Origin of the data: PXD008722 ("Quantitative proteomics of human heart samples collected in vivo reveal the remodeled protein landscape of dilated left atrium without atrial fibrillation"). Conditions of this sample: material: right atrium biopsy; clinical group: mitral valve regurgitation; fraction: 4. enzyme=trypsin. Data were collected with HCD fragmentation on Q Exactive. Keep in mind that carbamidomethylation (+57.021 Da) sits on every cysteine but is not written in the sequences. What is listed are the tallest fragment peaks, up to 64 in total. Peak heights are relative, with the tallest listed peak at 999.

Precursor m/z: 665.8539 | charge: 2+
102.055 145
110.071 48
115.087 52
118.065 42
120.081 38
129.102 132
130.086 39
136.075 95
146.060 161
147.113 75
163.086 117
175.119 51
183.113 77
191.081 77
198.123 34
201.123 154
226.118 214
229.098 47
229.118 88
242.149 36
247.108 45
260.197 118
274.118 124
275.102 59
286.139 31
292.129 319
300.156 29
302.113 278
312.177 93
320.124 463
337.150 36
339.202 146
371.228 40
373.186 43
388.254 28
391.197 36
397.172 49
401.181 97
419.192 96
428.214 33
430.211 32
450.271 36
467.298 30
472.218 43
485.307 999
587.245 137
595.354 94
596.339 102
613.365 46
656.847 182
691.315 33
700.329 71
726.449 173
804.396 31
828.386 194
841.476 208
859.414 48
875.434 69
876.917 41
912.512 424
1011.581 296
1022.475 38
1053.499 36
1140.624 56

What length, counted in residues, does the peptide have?
The peptide is 11 residues long.

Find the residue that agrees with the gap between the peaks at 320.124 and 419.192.
Subtraction gives 99.068, which matches the residue mass of valine (V) (99.068).

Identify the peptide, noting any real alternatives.
W[Trp->Kynurenin]EVADLQPQLK (confidence 0.90)

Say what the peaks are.
147.113 [y1]; 260.197 [y2]; 388.254 [y3]; 485.307 [y4]; 613.365 [y5]; 726.449 [y6]; 841.476 [y7]; 912.512 [y8]; 1011.581 [y9]; 1140.624 [y10]; 320.124 [b2]; 419.192 [b3]; 129.102 [y1-H2O]; 130.086 [y1-NH3]; 371.228 [y3-NH3]; 467.298 [y4-H2O]; 596.339 [y5-NH3]; 302.113 [b2-H2O]; 401.181 [b3-H2O]; 472.218 [b4-H2O]; 587.245 [b5-H2O]; 700.329 [b6-H2O]; 828.386 [b7-H2O]; 1053.499 [b9-H2O]; 163.086 [a1]; 292.129 [a2]; 391.197 [a3]; 656.847 [parent-H2O 2+]; 198.123 [int(QP-CO)]; 201.123 [int(EV-CO)]; 226.118 [int(QP)]; 229.118 [int(EV)]; 242.149 [int(LQ)]; 286.139 [int(VAD)]; 300.156 [int(EVA)]; 339.202 [int(LQP)]; 428.214 [int(ADLQ)]; 102.055 [imm. E]